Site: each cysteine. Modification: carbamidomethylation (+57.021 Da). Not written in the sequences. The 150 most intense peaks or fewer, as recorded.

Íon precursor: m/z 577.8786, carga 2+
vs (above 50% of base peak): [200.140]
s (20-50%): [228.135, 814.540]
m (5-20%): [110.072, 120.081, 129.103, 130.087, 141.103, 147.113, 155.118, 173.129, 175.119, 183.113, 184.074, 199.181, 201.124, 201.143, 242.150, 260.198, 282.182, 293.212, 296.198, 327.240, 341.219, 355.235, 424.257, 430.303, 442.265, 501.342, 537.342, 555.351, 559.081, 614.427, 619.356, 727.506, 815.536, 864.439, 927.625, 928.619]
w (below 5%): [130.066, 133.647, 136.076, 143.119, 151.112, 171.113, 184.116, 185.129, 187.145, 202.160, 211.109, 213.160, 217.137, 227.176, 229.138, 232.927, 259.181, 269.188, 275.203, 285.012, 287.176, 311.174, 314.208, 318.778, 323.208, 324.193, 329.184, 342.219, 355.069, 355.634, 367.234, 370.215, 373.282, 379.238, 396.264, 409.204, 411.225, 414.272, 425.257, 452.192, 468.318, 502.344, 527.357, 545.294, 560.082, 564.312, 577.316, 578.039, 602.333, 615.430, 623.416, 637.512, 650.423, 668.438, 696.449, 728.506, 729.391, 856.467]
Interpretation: NLISILAGLLK
Confidence: secure, 99%
PTMs: none | Elemental formula: C54H99N13O14 | Mass error: -0.7 ppm | Source protein: Chitin synthase A (NCU04350, Q7RX26) | Location: 265-275 | Protein's organism: Neurospora crassa | Precursor neutral mass: 1153.743 Da | Order not fixed by the main ion series: N1-L2
Assignments: 200.140 -> a2, 228.135 -> b2, 814.540 -> y8, 927.625 -> y9, 183.113 -> IS-H2O internal, 341.219 -> b3, 501.342 -> y5, 430.303 -> y4, 355.235 -> ILAG internal, 242.150 -> LAG internal, 614.427 -> y6, 129.103 -> y1-H2O, 260.198 -> y2, 201.124 -> IS internal, 815.536 -> y8 isotope, 147.113 -> y1, 296.198 -> LIS-H2O internal, 727.506 -> y7, 201.143 -> a2 isotope, 173.129 -> IS-CO internal, 199.181 -> LI-CO internal, 130.087 -> y1-NH3, 314.208 -> LIS internal, 373.282 -> y3, 323.208 -> b3-H2O, 615.430 -> y6 isotope, 342.219 -> b3 isotope, 227.176 -> LI internal, 324.193 -> b3-NH3, 502.344 -> y5 isotope, 184.116 -> IS-H2O internal isotope, 211.109 -> b2-NH3, 229.138 -> b2 isotope, 728.506 -> y7 isotope, 171.113 -> GL internal, 185.129 -> LA internal, 143.119 -> GL-CO internal, 411.225 -> b4-NH3

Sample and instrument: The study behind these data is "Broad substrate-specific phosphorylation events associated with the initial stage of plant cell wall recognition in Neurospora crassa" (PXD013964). The sample was prepared from Neurospora crassa. Conditions of this sample: strain: FGSC 2489; genotype: wild type; medium: Vogel's salts, pre-grown on 2% sucrose; treatment: D-xylose; dose: 2 mM; time: 2 minute. The digest was prepared with trypsin. Acquired on Q Exactive.